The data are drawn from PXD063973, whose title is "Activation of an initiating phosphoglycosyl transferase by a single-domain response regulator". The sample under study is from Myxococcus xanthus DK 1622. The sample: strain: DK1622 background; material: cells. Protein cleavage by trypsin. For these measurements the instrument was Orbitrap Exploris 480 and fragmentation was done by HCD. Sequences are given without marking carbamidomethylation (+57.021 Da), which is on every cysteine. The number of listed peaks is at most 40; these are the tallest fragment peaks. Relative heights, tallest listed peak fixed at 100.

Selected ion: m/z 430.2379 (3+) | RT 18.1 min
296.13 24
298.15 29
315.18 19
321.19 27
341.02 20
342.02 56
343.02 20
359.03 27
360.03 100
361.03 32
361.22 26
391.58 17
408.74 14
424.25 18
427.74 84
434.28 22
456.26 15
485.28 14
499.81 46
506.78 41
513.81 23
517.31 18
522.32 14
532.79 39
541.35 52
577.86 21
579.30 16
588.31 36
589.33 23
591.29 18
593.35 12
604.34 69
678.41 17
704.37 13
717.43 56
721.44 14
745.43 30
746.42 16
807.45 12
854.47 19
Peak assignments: 517.31 = y(5)+ | 604.34 = y(6)+ | 717.43 = y(7)+ | 854.47 = y(8)+ | 427.74 = y(8)++ | 456.26 = y(9)++ | 506.78 = y(10)++ | 588.31 = y(11)++ | 579.30 = y(11)-H2O++
Assignment: LYTGHLSAASLR (prob. 0.99)
Precursor mass error: -1.3 ppm | Explained intensity: 30% | Protein match: Acetyltransferase, GNAT family (MXAN_5851, Q1D035) | Organism: Myxococcus xanthus | Neutral mass: 1287.692 Da | Order taken from the database: A8-R12